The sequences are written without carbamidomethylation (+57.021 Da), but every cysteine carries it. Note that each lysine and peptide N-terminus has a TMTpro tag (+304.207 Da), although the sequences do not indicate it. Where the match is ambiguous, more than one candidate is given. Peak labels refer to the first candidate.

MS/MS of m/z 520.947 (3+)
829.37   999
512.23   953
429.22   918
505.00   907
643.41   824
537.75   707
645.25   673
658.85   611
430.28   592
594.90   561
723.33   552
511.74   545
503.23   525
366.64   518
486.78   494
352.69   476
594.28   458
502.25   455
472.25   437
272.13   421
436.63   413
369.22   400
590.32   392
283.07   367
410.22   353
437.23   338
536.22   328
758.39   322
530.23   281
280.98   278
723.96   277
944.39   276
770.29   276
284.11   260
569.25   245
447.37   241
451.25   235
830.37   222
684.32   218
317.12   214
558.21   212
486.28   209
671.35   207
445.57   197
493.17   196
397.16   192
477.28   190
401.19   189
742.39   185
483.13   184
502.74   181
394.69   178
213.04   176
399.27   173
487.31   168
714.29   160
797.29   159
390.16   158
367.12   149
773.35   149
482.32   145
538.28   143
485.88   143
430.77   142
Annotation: [(558.21, "y5"), (671.35, "y6"), (742.39, "y7"), (829.37, "y8"), (536.22, "b2"), (502.25, "b7(2+)"), (537.75, "b8(2+)"), (594.28, "b9(2+)"), (658.85, "b10(2+)"), (723.33, "b11(2+)"), (830.37, "y8 13C")]
Likeliest peptide: ACPVSAIAIEEP (prob. 90%)
Modified residues: only the fixed ones
Formula: C62[13C]7H114N14[15N]2O22S
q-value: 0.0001
Protein match: Ferredoxin (KY5_6368c, A0A291QIP7)
Position in protein: 53-64
Order not fixed by the main ion series: A1-C2, P3-V4

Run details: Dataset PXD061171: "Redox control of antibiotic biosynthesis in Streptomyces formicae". The sample material stems from Streptomyces formicae. Sample conditions: material: whole-cell biomass; medium: SFM agar; time: 5 days growth. The peptides result from digestion with trypsin. Acquisition: CID on Orbitrap Eclipse. Fragment m/z values are accurate only to about 0.5.